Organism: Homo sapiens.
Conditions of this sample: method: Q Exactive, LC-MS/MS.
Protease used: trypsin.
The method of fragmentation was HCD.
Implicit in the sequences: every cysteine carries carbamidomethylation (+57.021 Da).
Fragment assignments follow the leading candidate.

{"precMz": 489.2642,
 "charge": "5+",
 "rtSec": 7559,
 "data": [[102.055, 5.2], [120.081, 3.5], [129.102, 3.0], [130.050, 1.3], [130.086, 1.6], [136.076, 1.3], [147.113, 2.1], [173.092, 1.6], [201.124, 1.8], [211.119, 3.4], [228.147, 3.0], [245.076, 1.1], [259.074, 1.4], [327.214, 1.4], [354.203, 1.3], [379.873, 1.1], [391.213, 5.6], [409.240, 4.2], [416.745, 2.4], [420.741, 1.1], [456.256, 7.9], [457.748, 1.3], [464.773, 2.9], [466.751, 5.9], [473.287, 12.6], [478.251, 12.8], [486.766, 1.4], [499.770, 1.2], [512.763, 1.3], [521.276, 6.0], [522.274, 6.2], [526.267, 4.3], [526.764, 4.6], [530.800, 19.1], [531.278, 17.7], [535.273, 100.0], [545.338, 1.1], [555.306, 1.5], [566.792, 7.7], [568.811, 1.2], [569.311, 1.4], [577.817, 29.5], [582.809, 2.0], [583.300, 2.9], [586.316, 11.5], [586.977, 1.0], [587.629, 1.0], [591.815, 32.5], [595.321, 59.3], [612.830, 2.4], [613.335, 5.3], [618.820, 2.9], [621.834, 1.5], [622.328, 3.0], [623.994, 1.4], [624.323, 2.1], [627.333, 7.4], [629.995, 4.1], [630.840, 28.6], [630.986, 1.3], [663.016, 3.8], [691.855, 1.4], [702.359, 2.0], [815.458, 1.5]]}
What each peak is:
- 147.113: y1
- 545.338: y4
- 416.745: y6++
- 473.287: y7++
- 530.800: y8++
- 354.203: y8+++
- 595.321: y9++
- 630.840: y10++
- 586.977: y14+++
- 629.995: y15+++
- 663.016: y16+++
- 228.147: b2
- 327.214: b3
- 456.256: b4
- 420.741: b7++
- 478.251: b8++
- 535.273: b9++
- 591.815: b10++
- 627.333: b11++
- 691.855: b12++
- 129.102: y1-H2O
- 130.086: y1-NH3
- 815.458: y6-NH3
- 464.773: y7-NH3++
- 586.316: y9-H2O++
- 621.834: y10-H2O++
- 622.328: y10-NH3++
- 211.119: b2-NH3
- 526.267: b9-H2O++
- 526.764: b9-NH3++
- 582.809: b10-H2O++
- 583.300: b10-NH3++
- 618.820: b11-NH3++
- 245.076: int ED
- 102.055: imm(E)
Potential peptides:
* ARVEVERDNLAEDIMRLREK - 99%
Calculated monoisotopic mass: 2441.2809 Da
Mass error: +1.5 ppm
Protein match: Vimentin (VIM, P08670)
Species: Homo sapiens
Measured neutral mass: 2441.285 Da